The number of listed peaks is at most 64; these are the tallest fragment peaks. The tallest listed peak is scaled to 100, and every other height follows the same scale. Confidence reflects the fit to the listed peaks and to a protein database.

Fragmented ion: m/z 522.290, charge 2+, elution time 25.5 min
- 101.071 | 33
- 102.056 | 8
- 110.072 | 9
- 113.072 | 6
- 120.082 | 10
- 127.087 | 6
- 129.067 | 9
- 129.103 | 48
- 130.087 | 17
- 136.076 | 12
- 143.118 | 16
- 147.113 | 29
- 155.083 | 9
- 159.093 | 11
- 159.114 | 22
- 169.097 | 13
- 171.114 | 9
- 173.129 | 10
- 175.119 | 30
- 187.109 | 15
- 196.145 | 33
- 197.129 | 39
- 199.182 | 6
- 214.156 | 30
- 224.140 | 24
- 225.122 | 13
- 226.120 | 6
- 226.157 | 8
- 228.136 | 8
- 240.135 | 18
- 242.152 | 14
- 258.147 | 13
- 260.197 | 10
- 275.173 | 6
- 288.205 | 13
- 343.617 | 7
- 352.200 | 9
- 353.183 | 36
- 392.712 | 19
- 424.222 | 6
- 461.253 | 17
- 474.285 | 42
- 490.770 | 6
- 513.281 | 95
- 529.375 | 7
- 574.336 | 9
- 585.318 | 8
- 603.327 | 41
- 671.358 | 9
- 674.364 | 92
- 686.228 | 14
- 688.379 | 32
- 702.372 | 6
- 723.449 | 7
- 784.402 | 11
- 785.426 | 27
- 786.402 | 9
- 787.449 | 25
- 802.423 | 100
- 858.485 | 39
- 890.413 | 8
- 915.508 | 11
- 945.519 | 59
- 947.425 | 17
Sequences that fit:
* QLQAEWIR [99%]
Monoisotopic mass: 1042.5560 Da
Bond coverage: 7 of 7
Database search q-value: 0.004
Protein: Fe-S oxidoreductase (SAMN02745219_02671, A0A1M6JQL7)
Residues: 270-277
Specificity: one end was not made by the enzyme
Order not fixed by the main ion series: none
Peaks accounted for:
101.07 → a1
102.06 → immonium E
159.09 → immonium W
175.12 → y1
214.16 → a2
224.14 → b2-H2O
225.12 → b2-NH3
242.15 → b2
288.21 → y2
352.20 → b3-H2O
353.18 → b3-NH3
392.71 → y6-H2O++
424.22 → b4-NH3
474.29 → y3
513.28 → precursor-H2O++
585.32 → y4-H2O
603.33 → y4
674.36 → y5
802.42 → y6
915.51 → y7

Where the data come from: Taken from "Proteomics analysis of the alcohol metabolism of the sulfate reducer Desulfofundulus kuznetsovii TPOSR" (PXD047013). The sample was taken from Desulfofundulus sp. TPOSR. The sample: strain: TPOSR (DSM 110707); genome: GCF_011393055.1; material: cells; treatment: lactate (20 mM) as electron donor; time: mid-exponential phase. The proteins had been digested by trypsin. Instrument and fragmentation method: Orbitrap Exploris 480, HCD.